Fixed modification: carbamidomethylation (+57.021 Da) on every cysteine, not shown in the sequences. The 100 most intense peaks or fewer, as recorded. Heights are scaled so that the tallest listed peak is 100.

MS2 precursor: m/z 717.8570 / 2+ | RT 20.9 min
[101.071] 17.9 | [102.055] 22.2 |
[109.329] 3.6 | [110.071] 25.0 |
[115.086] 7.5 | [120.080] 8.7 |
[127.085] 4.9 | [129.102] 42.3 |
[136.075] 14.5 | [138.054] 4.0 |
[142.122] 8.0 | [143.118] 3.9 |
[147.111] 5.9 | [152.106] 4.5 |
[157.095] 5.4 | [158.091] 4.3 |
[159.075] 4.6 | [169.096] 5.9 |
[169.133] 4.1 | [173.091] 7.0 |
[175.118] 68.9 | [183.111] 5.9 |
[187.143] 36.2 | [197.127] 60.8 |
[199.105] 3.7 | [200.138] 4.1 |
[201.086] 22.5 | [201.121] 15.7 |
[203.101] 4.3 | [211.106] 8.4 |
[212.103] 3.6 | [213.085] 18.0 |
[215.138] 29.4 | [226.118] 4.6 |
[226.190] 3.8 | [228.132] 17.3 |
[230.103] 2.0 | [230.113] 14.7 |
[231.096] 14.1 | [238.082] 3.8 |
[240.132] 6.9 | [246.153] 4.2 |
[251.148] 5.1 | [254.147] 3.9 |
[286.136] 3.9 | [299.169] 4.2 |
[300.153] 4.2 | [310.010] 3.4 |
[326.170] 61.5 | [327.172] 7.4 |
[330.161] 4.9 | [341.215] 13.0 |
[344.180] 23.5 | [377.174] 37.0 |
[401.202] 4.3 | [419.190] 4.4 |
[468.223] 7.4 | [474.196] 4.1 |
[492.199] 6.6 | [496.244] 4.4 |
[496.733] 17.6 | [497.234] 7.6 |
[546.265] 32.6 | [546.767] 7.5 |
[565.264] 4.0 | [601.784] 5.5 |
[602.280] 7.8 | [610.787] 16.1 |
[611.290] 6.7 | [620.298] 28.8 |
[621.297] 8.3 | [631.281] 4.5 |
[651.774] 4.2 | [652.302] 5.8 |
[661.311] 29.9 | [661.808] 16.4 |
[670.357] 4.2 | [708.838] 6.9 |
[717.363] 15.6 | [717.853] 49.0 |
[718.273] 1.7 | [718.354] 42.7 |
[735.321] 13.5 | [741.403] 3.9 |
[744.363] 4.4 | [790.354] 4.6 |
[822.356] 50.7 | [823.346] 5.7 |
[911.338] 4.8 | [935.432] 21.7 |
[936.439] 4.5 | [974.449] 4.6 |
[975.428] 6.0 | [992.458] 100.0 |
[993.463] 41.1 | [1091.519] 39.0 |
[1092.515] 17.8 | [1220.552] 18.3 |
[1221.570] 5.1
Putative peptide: LTEVGLSDKDSDR
P(correct): 0.99
Modified residues: none
Chemical formula: C58H99N17O25
Error: -0.2 ppm
Bond coverage: 11 of 12
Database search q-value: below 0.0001
Species: Phaeodactylum tricornutum
Precursor neutral mass: 1433.699 Da
Order taken from the database: S11-D12
Peaks accounted for: 102.055: immonium E, 129.102: VG-CO internal, 157.095: VG internal, 158.091: y1-NH3, 175.118: y1, 183.111: LS-H2O internal, 187.143: a2, 197.127: b2-H2O, 201.121: LS internal, 203.101: TE-CO internal, 213.085: TE-H2O internal, 215.138: b2, 231.096: TE internal, 286.136: EVG internal, 326.170: b3-H2O, 327.172: b3-H2O 13C, 330.161: TEV internal, 344.180: b3, 377.174: y3, 468.223: y8(2+), 474.196: y4-H2O, 492.199: y4, 496.733: y9(2+), 497.234: y9(2+) 13C, 546.265: y10(2+), 546.767: y10(2+) 13C, 601.784: y11-H2O(2+), 602.280: y5-H2O, 610.787: y11(2+), 611.290: y11(2+) 13C, 620.298: y5, 621.297: y5 13C, 652.302: y12-H2O(2+), 661.311: y12(2+), 661.808: y12(2+) 13C, 708.838: p-H2O(2+), 717.853: p(2+), 718.354: p(2+) 13C, 735.321: y6, 822.356: y7, 935.432: y8, 936.439: y8 13C, 974.449: y9-H2O, 975.428: y9-NH3, 992.458: y9, 993.463: y9 13C, 1091.519: y10, 1092.515: y10 13C, 1220.552: y11

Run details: Sample organism: Phaeodactylum tricornutum. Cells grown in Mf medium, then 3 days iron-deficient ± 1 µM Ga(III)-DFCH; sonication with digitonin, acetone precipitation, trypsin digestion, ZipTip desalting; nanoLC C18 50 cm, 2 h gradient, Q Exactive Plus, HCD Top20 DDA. Sample conditions: material: cells. Cleavage enzyme: trypsin. Data acquired on Q Exactive Plus.